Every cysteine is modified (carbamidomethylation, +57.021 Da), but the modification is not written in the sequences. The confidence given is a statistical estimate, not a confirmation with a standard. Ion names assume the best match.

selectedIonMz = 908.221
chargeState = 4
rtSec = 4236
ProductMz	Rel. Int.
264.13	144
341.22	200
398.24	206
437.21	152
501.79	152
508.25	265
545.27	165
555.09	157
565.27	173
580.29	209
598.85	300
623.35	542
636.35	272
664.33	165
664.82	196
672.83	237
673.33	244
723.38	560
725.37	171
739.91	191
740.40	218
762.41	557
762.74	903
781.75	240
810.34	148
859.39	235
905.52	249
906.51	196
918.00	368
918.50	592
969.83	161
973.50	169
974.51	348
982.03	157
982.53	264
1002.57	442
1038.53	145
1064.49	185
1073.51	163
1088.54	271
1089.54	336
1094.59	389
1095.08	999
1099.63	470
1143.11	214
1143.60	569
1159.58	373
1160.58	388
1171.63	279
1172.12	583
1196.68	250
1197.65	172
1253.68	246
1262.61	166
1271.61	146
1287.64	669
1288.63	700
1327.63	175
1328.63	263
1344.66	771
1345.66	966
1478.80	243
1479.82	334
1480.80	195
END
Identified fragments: 341.22 is y3+ +PPK | 398.24 is y4+ +G | 623.35 is y6+ +PQ | 905.52 is y9+ +PGK | 1002.57 is y10+ +P | 501.79 is y10++ | 1099.63 is y11+ +P | 1196.68 is y12+ +P | 598.85 is y12++ | 1253.68 is y13+ +G | 1478.80 is y15+ +PQ | 739.91 is y15++ | 918.00 is y19++ | 982.03 is y20++ +Q | 1094.59 is y22++ +PQ | 1143.11 is y23++ +P | 762.41 is y23+++ | 1171.63 is y24++ +G | 636.35 is b6+ | 723.38 is b7+ +S | 974.51 is b10+ +PPG | 1088.54 is b11+ +N | 1159.58 is b12+ +A | 580.29 is b12++ | 1287.64 is b13+ +Q | 1344.66 is b14+ +G | 672.83 is b14++ | 973.50 is y20-NH3++ | 1327.63 is b14-NH3+ | 664.33 is b14-NH3++ | 437.21 is internal-PPGNA | 508.25 is internal-PQGPQ | 565.27 is internal-PPGNAQ | 673.33 is b14++ isotope | 740.40 is y15++ isotope | 762.74 is y23+++ isotope | 918.50 is y19++ isotope | 982.53 is y20++ isotope | 1089.54 is b11+ isotope | 1095.08 is y22++ isotope | 1143.60 is y23++ isotope | 1160.58 is b12+ isotope | 1328.63 is b14-NH3+ isotope | 1345.66 is b14+ isotope
Proposed sequence: KPQGPQSPPGNAQGPPQQGGNKPQGPPPPGKPQGPPK via the M+1 peak, 30% / KPQGPQSPPGNAQGPPQQGGN(deam)KPQGPPPPGKPQGPPK, 15% / KPQGPQSPPGNAQGPPQ(deam)QGGNKPQGPPPPGKPQGPPK, 15% / KPQGPQSPPGN(deam)AQGPPQQGGNKPQGPPPPGKPQGPPK, 10% / anything else, 30%
Precursor neutral mass: 3628.855 Da (M+1 peak)

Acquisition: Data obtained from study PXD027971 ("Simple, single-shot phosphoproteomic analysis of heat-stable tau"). The study covers Macaca mulatta and Rattus norvegicus. The sample: material: dorsolateral prefrontal cortex; time: 19.5 years of age; age group: aged, low tau phosphorylation; extract: heat-stable fraction, TiO2 phosphopeptide enrichment. The protease here was trypsin. The data come from Q Exactive.